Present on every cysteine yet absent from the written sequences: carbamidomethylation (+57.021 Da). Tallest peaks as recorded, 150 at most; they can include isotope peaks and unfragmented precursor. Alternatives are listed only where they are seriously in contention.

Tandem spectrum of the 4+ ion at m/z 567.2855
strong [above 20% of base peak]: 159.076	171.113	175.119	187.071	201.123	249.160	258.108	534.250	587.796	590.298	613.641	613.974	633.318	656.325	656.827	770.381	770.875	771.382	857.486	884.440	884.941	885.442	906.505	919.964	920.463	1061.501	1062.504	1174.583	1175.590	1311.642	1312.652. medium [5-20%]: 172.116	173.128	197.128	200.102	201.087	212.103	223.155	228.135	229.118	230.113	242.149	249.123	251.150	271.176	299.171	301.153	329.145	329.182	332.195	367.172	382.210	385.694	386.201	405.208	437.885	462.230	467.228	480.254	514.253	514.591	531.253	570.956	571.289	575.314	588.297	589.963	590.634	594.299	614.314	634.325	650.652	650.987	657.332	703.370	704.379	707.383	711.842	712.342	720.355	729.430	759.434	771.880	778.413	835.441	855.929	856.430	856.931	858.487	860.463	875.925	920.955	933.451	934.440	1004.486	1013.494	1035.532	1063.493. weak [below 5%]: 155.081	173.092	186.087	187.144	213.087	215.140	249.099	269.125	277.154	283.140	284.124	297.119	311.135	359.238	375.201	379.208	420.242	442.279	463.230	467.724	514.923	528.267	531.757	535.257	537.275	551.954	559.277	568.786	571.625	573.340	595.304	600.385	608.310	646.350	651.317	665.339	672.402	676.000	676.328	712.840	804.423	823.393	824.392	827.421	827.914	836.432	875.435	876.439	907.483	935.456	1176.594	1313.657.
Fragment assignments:
ion	m/z
y1 +R	175.119
y3 +TE	405.208
y4 +E	534.250
y5 +V	633.318
y6 +H	770.381
y6²⁺	385.694
y7 +Y	933.451
y7²⁺	467.228
y8 +A	1004.486
y9 +G	1061.501
y9²⁺	531.253
y10 +I	1174.583
y10²⁺	587.796
y11 +H	1311.642
y11²⁺	656.325
y11³⁺	437.885
y12²⁺ +Q	720.355
y13²⁺ +T	770.875
y13³⁺	514.253
y14³⁺ +I	551.954
y15²⁺ +G	855.929
y15³⁺	570.956
y16²⁺ +G	884.440
y16³⁺	589.963
y17²⁺ +A	919.964
y17³⁺	613.641
b2 +VA	171.113
b3 +A	242.149
b4 +G	299.171
b10	827.421
y12-NH3²⁺	711.842
y16-H2O²⁺	875.435
y16-NH3²⁺	875.925
a4	271.176
int(GE-CO)	159.076
int(EA-CO)	173.092
int(AGG)	186.087
int(GE)	187.071
int(IT-CO)	187.144
int(IT-H2O)	197.128
int(AAG)	200.102
int(EA)	201.087
int(VE-CO)	201.123
int(TQ-H2O)	212.103
int(IT)	215.140
int(HI-CO)	223.155
int(GGI)	228.135
int(VE)	229.118
int(TQ)	230.113
int(HI)	251.150
int(AGE)	258.108
int(AAGE)	329.145
int(GGIT)	329.182
int(TQH)	367.172
int(QHI)	379.208
int(ITQH)	480.254
b2+i	172.116
y13³⁺+i	514.591
y13³⁺+2i	514.923
y9²⁺+i	531.757
y4+i	535.257
y15³⁺+i	571.289
y15³⁺+2i	571.625
y10²⁺+i	588.297
y16³⁺+i	590.298
y16³⁺+2i	590.634
y17³⁺+i	613.974
y17³⁺+2i	614.314
y5+i	634.325
y11²⁺+i	656.827
y11²⁺+2i	657.332
y12-NH3²⁺+i	712.342
y12-NH3²⁺+2i	712.840
y13²⁺+i	771.382
y13²⁺+2i	771.880
y15²⁺+i	856.430
y15²⁺+2i	856.931
y16²⁺+i	884.941
y16²⁺+2i	885.442
y17²⁺+i	920.463
y9+i	1062.504
y10+i	1175.590
y10+2i	1176.594
y11+i	1312.652
y11+2i	1313.657
Sequence: VAAGEAGGITQHIGAYHVETER - 99%
PTMs: none
Calculated mass: 2265.1138 Da
Matched intensity: 78%
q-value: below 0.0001
Taxon: Pseudomonas aeruginosa
Order not fixed by the main ion series: V1-A2, T20-E21

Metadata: Species of origin: Pseudomonas aeruginosa PAO1. Conditions of this sample: material: cells; medium: M9 minimal medium; time: 16 h (mid-log phase). Proteins were digested with trypsin. The peptides were measured on Q Exactive.